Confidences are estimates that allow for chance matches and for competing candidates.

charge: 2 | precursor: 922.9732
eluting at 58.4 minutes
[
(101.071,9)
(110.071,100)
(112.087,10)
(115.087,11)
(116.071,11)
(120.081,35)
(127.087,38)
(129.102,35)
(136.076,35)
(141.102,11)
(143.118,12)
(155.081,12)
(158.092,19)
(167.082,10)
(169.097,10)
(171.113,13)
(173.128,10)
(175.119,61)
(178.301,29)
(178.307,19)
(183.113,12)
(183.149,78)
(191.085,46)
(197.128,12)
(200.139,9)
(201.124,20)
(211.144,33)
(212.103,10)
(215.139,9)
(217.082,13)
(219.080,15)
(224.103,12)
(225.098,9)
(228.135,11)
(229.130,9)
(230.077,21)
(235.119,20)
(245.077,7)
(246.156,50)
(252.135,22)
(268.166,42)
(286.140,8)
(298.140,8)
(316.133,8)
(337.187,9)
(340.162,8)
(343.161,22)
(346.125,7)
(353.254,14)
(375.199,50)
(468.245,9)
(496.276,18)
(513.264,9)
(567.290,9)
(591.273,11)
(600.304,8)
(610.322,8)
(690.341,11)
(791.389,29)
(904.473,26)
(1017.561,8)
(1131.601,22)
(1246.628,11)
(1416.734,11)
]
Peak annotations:
mz,ion
175.119,y1 +R
246.156,y2 +A
375.199,y3 +E
591.273,y5 +TD
690.341,y6 +V
791.389,y7 +T
904.473,y8 +I
1017.561,y9 +L
1131.601,y10 +N
1246.628,y11 +D
1416.734,y13 +GL
219.080,b2 +M(ox)A
316.133,b3 +P
158.092,y1-NH3
229.130,y2-NH3
155.081,b2-CH4SO
252.135,b3-CH4SO
191.085,a2
268.166,internal PLG
286.140,internal GLD
343.161,internal LDN
346.125,internal TDE
496.276,internal PLGLD
610.322,internal PLGLDN
112.087,immonium R-NH3
Potential peptides:
  M(ox)APLGLDNLITVTDEAR	0.99
Modified residues: oxidation on M1 | Elemental formula: C78H133N21O28S | Calculated monoisotopic mass: 1843.9350 Da | Mass error: -1.7 ppm | Cleavages seen: 13 of 16 | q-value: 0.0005

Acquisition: Material from Scylla paramamosain was analysed. Cleavage enzyme: trypsin. Instrument and fragmentation method: Orbitrap Fusion Lumos, HCD.